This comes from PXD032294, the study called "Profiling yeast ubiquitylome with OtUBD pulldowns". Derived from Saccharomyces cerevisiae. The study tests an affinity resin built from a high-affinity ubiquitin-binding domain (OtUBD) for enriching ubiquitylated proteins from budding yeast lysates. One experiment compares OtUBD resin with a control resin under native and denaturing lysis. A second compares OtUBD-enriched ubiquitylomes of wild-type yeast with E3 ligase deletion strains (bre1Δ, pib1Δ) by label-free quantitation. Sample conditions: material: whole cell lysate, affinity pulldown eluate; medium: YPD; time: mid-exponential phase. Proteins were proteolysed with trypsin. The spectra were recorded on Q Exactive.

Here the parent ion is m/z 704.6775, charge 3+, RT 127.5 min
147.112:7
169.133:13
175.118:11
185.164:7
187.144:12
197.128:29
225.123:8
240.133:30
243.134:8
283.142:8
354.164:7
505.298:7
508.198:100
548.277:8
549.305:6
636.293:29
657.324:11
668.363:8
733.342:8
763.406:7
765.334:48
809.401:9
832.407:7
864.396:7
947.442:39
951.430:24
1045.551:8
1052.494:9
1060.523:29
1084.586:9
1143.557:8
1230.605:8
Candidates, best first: {"[Gln->pyro-Glu]-QIELEHVDITSVEKPSC[Methylthio]R": 0.99}
Modifications: cyclisation to pyroglutamate on the N-terminus and methylthio (MMTS) blocking on C17
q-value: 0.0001
Protein's organism: Saccharomyces cerevisiae
Measured neutral mass: 2111.011 Da
What each peak is:
175.118,y1
197.128,a2
225.123,b2
243.134,internal IE
354.164,b3
508.198,y4
636.293,y5
733.342,b6
765.334,y6
832.407,b7
864.396,y7
947.442,b8
951.430,y8
1060.523,b9
1143.557,b10-H2O
1230.605,b11-H2O